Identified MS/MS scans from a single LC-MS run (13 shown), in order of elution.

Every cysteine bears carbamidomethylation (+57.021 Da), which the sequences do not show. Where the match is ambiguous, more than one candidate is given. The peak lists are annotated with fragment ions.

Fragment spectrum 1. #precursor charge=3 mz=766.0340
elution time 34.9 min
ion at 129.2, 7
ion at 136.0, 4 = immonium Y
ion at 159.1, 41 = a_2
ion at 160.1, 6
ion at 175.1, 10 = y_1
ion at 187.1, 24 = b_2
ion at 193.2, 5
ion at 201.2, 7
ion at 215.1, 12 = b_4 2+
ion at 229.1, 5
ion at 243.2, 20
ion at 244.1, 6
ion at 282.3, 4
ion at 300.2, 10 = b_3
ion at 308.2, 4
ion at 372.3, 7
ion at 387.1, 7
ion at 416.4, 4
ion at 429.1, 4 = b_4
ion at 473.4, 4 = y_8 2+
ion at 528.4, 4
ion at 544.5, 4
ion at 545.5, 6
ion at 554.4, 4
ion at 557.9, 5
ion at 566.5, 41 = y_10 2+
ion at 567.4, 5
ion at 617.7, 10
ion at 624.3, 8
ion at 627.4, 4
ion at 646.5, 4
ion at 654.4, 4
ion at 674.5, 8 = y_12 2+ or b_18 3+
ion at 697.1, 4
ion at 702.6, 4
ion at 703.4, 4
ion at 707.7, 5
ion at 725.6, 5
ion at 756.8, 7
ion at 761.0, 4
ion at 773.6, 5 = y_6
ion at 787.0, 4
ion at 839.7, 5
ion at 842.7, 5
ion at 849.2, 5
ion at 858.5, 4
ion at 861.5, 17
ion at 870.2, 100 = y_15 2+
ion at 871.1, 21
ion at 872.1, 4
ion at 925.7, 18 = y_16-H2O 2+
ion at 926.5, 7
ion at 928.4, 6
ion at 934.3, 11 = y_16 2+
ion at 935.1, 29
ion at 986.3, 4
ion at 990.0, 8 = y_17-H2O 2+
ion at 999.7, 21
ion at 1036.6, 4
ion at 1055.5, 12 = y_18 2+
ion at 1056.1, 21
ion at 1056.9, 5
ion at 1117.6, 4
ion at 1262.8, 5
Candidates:
1) SVLEEPMYTDGEGDRNKVTR 99%
Modified residues: none | Intensity explained: 48% | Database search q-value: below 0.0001 | Protein: Multifunctional 2-oxoglutarate metabolism enzyme (kgd, A0R2B1) | Residues: 1092-1111 | Protein's organism: Mycolicibacterium smegmatis | Neutral mass: 2295.080 Da

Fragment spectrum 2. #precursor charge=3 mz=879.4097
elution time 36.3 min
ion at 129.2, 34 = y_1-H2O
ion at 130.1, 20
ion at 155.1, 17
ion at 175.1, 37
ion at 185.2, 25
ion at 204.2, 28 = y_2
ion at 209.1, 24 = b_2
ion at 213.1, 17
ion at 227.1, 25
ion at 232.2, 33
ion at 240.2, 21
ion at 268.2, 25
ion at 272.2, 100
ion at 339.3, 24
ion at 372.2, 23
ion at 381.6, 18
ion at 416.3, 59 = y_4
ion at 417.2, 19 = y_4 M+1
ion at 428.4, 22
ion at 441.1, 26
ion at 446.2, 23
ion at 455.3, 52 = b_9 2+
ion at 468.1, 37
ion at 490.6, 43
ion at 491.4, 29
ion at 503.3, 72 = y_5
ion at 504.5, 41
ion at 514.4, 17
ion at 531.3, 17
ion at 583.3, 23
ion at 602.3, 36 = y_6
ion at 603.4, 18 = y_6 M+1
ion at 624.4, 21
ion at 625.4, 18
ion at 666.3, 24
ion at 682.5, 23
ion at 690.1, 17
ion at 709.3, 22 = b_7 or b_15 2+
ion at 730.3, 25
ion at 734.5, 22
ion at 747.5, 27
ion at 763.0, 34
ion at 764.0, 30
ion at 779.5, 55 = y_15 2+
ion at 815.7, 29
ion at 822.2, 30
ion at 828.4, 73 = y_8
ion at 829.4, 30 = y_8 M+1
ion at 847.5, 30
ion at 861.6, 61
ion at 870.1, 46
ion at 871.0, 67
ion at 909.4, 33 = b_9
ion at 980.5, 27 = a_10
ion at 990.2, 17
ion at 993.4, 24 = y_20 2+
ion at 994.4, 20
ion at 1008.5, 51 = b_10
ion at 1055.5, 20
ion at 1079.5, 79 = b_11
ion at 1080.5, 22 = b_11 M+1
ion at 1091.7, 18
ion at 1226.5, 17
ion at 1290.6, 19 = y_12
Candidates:
1) HAKGEEGAEVAPGLAEDM(+15.99)PEVSPDGK 90%
Modified residues: oxidation on M18 | Intensity explained: 38% | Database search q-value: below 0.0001 | Protein: Extracellular solute-binding protein, family protein 5, putative (MSMEG_0643, A0QQ65) | Residues: 80-105 | Protein's organism: Mycolicibacterium smegmatis | Neutral mass: 2635.207 Da

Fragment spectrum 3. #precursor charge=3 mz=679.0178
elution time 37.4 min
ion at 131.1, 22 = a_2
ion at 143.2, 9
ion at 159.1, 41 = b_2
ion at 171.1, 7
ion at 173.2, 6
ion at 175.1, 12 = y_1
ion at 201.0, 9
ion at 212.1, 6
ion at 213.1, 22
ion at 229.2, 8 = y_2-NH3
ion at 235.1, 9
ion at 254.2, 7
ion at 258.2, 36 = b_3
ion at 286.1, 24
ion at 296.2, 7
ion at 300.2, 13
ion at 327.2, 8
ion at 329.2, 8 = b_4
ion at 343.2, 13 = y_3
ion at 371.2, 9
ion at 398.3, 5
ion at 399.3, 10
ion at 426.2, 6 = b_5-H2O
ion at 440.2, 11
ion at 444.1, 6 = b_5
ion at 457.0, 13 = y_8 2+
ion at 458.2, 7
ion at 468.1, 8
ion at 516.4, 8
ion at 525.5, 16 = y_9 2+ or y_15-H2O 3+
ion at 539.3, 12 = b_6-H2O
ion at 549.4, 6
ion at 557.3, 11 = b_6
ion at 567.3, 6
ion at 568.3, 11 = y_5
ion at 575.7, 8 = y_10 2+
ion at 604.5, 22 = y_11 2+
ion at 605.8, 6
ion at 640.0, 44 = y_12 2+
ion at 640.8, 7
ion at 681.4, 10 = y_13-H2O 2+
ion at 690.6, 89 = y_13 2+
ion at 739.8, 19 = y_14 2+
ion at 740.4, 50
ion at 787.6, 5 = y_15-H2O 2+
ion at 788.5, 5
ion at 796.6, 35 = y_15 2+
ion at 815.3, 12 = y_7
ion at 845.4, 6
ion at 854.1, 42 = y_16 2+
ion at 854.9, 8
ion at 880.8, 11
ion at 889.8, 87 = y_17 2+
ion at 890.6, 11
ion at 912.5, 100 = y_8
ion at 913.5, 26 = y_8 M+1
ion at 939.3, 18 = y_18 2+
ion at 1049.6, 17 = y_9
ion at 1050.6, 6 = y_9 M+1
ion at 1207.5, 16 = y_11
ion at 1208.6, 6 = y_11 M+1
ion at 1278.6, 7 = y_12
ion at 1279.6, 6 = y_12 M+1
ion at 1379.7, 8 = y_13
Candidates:
1) SAVADLVTAGTHPSCPKPAR 99%
Modified residues: only the fixed ones | Intensity explained: 73% | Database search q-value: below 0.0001 | Protein: Indole-3-glycerol phosphate synthase (trpC, A0QX95) | Residues: 253-272 | Protein's organism: Mycolicibacterium smegmatis | Neutral mass: 2034.032 Da

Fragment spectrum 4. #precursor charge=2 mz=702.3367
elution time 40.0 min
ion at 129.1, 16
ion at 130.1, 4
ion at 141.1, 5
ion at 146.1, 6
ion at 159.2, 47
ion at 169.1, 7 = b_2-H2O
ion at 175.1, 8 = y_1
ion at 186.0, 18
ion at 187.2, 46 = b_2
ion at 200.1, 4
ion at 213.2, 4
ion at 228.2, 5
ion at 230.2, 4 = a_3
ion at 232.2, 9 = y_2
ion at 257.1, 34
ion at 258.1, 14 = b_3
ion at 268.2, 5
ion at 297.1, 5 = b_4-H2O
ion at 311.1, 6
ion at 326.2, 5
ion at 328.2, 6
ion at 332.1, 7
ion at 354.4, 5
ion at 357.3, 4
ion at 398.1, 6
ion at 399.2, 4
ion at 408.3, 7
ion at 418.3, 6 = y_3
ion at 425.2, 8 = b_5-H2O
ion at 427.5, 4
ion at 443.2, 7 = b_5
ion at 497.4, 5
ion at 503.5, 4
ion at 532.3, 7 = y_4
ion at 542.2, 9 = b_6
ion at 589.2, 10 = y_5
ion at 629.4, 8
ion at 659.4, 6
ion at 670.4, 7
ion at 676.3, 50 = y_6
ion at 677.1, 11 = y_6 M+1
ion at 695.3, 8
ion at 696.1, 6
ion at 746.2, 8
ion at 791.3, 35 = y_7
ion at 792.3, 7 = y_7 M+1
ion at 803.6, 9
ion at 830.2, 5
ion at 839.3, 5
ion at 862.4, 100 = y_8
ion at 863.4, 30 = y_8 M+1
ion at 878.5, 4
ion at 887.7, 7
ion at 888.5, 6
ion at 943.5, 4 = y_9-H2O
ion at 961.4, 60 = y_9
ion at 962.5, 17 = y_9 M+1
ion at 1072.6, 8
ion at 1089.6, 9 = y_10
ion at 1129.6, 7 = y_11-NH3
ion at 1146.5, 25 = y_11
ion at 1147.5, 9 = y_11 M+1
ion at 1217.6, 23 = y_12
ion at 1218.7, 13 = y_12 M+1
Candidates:
1) SVAGQVADSGNWGR 99%
Modified residues: none | Intensity explained: 64% | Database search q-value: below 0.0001 | Neutral mass: 1402.659 Da

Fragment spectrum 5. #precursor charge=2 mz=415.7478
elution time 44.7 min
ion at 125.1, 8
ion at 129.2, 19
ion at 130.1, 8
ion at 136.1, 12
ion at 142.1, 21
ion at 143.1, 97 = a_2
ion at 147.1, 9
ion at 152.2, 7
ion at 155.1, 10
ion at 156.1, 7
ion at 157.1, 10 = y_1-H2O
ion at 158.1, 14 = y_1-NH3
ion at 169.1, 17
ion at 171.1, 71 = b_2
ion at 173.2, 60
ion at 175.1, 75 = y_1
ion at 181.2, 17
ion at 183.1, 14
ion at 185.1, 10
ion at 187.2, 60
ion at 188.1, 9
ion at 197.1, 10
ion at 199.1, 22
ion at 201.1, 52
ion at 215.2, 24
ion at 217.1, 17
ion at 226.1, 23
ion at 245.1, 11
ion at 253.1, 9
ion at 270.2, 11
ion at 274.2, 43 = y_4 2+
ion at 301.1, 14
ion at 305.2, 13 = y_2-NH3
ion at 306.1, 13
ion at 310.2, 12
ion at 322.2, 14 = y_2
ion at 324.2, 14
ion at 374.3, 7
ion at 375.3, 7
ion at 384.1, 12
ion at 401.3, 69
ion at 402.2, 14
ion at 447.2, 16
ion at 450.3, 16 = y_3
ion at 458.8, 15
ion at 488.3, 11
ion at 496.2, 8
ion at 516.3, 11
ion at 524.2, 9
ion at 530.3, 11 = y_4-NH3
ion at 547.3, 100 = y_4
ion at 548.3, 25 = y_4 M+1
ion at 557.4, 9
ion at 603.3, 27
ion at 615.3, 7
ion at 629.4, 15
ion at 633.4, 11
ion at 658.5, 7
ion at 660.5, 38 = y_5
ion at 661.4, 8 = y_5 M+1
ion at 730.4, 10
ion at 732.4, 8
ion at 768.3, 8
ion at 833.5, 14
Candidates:
1) AVLPQFR 98%
Modified residues: none | Intensity explained: 40% | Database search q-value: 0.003 | Protein: asparagine synthase (glutamine-hydrolyzing) (asnB, A0R058) | Residues: 464-470 | Protein's organism: Mycolicibacterium smegmatis | Neutral mass: 829.481 Da

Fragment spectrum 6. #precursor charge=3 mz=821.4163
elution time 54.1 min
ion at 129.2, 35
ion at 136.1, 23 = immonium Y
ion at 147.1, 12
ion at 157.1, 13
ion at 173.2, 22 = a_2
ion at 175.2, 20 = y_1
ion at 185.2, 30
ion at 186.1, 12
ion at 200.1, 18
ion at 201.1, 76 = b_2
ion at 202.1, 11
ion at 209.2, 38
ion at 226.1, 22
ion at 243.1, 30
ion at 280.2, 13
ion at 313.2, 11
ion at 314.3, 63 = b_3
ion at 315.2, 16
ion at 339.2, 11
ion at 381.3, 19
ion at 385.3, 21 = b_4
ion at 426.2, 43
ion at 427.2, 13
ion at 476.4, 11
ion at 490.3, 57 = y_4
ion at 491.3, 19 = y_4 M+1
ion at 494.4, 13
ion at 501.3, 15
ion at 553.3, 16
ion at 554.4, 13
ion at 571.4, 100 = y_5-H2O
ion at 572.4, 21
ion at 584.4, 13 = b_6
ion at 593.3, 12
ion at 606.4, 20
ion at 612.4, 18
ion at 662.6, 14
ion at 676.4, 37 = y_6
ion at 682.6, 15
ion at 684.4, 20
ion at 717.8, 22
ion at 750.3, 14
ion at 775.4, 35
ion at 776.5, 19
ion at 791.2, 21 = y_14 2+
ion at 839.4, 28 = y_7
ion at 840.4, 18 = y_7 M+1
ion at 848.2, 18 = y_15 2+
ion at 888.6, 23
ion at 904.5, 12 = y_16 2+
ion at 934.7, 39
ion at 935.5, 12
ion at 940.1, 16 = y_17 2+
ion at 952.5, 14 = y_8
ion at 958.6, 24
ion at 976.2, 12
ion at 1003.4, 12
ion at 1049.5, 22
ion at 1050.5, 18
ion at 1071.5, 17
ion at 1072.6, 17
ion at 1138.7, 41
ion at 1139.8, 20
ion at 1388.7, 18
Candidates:
1) AELAQAALNKPSNSDIYSVPM(+15.99)AR 99%
Modified residues: oxidation on M21 | Intensity explained: 39% | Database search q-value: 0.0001 | Protein: L-lysine-epsilon aminotransferase (lat, I7FH82) | Residues: 89-111 | Protein's organism: Mycolicibacterium smegmatis | Neutral mass: 2461.227 Da

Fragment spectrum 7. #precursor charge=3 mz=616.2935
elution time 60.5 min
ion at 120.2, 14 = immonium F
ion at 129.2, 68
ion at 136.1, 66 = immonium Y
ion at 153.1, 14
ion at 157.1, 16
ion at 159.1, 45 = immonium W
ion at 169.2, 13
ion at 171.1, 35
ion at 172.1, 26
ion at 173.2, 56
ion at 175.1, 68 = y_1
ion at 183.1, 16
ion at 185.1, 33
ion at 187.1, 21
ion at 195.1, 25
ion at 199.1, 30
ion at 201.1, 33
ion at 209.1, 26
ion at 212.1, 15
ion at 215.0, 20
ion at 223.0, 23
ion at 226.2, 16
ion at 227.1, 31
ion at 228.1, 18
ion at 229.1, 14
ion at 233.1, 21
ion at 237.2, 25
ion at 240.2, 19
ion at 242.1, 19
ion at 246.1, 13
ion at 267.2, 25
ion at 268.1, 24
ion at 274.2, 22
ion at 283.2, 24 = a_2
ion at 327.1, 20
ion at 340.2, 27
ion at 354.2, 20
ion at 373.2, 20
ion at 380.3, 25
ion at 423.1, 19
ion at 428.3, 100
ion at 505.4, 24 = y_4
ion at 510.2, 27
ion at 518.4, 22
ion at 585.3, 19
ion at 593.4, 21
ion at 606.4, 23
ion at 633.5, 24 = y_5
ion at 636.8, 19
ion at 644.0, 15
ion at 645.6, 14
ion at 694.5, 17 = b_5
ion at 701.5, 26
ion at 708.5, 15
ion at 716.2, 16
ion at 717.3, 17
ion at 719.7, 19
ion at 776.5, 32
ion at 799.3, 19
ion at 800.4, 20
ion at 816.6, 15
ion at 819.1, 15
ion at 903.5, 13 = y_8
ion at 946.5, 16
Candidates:
1) FYFVHSYAAQQWSGR 90%
Modified residues: none | Intensity explained: 18% | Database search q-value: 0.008 | Protein: Imidazole glycerol phosphate synthase subunit HisH (hisH, I7FDK3) | Residues: 143-157 | Protein's organism: Mycolicibacterium smegmatis | Neutral mass: 1845.859 Da

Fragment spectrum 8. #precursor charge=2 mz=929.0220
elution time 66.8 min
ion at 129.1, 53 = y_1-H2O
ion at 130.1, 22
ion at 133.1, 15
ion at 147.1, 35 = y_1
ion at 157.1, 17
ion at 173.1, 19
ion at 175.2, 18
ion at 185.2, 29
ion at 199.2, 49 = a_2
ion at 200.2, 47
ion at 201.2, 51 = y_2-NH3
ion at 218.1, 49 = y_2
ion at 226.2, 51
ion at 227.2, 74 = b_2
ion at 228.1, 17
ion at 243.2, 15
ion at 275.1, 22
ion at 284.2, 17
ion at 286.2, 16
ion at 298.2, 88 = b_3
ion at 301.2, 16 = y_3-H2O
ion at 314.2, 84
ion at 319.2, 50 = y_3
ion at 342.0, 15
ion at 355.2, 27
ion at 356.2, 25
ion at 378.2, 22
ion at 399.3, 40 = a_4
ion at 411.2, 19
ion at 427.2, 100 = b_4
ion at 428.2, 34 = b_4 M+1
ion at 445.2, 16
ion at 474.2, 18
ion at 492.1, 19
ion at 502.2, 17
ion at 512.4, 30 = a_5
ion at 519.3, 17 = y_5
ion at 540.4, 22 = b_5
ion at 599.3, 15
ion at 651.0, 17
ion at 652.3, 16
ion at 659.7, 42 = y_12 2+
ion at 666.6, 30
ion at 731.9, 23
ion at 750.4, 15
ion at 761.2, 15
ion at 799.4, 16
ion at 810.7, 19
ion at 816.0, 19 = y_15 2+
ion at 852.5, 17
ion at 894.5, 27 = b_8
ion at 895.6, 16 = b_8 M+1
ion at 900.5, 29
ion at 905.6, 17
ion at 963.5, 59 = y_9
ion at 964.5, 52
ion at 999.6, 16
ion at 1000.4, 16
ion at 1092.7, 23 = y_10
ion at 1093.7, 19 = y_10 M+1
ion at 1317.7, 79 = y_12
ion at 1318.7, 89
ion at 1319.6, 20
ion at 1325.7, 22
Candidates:
1) LLAELPKEPAEFTVTAK 99%
Modified residues: none | Intensity explained: 49% | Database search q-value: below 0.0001 | Protein: Fatty acid synthase (MSMEI_4637, I7GCU8) | Residues: 1141-1157 | Protein's organism: Mycolicibacterium smegmatis | Neutral mass: 1856.029 Da

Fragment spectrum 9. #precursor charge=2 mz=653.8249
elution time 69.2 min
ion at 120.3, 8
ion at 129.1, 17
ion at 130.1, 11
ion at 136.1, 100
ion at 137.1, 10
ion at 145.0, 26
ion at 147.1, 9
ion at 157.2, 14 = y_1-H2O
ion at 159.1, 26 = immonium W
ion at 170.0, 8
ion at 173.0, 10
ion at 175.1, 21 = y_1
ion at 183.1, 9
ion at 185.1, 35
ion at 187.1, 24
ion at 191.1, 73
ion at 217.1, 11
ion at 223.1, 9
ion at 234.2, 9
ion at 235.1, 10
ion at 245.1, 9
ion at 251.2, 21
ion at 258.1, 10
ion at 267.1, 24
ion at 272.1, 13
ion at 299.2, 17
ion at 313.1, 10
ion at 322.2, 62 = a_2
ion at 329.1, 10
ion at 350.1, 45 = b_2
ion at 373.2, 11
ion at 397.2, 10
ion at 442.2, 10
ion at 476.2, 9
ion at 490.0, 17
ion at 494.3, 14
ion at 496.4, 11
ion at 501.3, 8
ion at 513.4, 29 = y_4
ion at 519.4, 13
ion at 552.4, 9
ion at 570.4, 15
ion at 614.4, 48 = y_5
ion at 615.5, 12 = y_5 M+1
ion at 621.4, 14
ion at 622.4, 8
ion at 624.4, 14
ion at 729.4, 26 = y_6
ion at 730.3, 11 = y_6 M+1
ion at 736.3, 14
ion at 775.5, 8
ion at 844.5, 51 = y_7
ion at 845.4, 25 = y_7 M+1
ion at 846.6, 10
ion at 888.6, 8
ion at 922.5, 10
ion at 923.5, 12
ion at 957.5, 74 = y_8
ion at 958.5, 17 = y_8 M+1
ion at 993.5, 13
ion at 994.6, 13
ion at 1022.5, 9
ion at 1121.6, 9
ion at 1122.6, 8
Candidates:
1) YWIDDTPQLR 99%
Modified residues: none | Intensity explained: 38% | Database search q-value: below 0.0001 | Protein: Sorbitol utilization protein SOU2 (MSMEG_3604, A0QYB9) | Residues: 210-219 | Protein's organism: Mycolicibacterium smegmatis | Neutral mass: 1305.635 Da

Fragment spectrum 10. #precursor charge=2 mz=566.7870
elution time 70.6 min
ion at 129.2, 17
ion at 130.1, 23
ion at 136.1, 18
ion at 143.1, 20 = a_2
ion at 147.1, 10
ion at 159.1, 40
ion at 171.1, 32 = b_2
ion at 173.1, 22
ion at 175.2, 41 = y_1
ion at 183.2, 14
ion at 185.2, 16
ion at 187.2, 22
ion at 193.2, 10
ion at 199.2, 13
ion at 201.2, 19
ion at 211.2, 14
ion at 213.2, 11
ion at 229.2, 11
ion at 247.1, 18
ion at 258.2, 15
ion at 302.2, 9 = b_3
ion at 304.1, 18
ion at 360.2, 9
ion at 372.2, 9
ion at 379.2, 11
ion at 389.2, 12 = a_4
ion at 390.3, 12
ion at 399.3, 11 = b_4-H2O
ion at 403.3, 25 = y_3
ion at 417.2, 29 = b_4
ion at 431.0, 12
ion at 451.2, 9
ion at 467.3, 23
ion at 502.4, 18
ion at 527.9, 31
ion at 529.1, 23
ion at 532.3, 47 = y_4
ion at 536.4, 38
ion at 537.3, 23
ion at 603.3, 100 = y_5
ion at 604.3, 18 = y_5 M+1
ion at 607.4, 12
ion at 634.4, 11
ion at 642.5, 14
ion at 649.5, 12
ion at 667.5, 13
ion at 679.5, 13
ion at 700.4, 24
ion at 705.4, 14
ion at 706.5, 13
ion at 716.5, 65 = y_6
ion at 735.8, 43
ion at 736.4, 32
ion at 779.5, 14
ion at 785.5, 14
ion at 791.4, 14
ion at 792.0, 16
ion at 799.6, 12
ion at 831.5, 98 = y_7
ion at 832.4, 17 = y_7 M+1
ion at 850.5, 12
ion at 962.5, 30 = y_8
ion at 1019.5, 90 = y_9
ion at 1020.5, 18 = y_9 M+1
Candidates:
1) LGMDLAELDR 99%
Modified residues: none | Intensity explained: 45% | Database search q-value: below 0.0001 | Neutral mass: 1131.559 Da

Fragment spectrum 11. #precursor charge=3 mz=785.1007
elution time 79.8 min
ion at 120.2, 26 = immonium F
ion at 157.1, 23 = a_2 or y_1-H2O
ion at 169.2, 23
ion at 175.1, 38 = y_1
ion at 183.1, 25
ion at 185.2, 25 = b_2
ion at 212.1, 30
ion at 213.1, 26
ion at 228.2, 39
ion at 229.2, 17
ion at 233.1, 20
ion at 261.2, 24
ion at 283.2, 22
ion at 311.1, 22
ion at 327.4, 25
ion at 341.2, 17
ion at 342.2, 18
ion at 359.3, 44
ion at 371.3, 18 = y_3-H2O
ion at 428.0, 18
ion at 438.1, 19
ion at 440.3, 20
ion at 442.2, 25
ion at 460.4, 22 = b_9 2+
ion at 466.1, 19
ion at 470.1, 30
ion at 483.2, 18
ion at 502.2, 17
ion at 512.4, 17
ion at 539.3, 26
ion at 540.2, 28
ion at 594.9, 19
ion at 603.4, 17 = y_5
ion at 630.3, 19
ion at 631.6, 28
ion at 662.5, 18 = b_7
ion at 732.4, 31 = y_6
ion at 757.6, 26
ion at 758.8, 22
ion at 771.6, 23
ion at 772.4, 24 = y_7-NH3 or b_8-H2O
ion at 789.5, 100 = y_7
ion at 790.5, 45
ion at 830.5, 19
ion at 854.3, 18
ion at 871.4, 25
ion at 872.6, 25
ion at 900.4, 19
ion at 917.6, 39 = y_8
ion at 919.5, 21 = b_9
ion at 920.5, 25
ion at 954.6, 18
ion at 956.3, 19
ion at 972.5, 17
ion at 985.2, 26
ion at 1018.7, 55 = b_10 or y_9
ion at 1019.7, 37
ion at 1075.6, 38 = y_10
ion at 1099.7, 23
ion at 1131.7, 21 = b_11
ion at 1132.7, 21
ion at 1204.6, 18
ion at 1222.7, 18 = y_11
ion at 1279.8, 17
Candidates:
1) LAGLVAHQEVLFGTQGETLTIR 98%
Modified residues: none | Intensity explained: 33% | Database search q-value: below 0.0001 | Protein: 4-hydroxy-tetrahydrodipicolinate reductase (dapB, A0QVR3) | Residues: 187-208 | Protein's organism: Mycolicibacterium smegmatis | Neutral mass: 2352.280 Da

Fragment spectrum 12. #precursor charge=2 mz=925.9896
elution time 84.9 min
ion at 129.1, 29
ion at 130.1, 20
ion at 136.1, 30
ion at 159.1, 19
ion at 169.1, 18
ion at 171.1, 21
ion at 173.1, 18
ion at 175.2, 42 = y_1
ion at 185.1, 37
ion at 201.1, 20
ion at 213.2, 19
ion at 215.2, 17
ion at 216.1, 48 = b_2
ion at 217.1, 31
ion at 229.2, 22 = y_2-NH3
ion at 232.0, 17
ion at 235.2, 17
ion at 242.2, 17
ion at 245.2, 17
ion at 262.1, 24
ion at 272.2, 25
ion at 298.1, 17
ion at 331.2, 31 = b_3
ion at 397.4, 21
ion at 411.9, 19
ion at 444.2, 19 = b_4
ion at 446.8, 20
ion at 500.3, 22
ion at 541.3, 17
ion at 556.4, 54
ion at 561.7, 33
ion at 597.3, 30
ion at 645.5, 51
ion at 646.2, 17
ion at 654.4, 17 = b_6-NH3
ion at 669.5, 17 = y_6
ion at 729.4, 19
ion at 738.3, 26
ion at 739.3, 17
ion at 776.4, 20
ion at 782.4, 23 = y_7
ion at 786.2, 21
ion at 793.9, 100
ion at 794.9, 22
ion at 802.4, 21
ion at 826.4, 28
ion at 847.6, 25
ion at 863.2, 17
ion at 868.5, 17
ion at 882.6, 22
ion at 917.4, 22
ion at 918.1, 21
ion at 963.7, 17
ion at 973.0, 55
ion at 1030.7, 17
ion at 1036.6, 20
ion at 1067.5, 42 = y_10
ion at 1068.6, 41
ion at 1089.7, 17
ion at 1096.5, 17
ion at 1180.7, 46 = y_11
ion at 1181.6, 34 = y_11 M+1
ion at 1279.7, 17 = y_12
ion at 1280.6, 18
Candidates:
1) NTDLQVLGEVLSQAHAR 99%
Modified residues: none | Intensity explained: 22% | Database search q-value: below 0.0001 | Protein: Polyketide synthase (pks, Q3L885) | Residues: 2803-2819 | Protein's organism: Mycolicibacterium smegmatis | Neutral mass: 1849.965 Da

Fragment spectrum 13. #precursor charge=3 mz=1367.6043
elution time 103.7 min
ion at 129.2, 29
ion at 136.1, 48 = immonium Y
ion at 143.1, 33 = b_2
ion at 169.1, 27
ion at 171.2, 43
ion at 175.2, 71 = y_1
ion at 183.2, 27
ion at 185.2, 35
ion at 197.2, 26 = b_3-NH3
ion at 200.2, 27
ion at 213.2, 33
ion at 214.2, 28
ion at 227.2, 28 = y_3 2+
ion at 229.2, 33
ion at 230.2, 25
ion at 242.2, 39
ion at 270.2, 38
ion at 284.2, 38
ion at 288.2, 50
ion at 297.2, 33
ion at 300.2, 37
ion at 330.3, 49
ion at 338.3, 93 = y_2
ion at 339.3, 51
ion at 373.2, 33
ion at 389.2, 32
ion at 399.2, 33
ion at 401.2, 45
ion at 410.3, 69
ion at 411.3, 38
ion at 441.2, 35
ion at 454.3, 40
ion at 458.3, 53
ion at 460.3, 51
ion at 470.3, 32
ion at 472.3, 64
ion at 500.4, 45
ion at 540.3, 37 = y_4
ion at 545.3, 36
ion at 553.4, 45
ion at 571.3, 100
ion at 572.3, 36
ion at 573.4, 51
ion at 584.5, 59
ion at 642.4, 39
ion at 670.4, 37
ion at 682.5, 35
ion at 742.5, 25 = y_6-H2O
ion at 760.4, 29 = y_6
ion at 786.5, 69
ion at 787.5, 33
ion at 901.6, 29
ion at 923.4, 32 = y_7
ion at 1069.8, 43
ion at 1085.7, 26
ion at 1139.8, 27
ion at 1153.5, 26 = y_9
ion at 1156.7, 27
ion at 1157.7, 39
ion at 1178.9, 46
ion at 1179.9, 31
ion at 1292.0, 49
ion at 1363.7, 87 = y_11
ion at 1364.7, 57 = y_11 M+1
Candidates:
1) AAAYTIPSYEDQYYSPDFGQATGAAVPLDDYGYSDYR 90%
Modified residues: none | Intensity explained: 22% | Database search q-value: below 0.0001 | Protein: DNA-directed RNA polymerase subunit beta' (rpoC, A0QS66) | Residues: 1281-1317 | Protein's organism: Mycolicibacterium smegmatis | Neutral mass: 4099.791 Da

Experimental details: Sample origin: Mycolicibacterium smegmatis. Recorded for this sample: material: whole cells; medium: Middlebrook 7H9; time: mid-exponential phase (OD600 0.8); genotype: wild type. The peptides come from proteins digested with trypsin. MS instrument: Orbitrap Fusion. Fragment masses are of low resolution, good to about 0.5 m/z.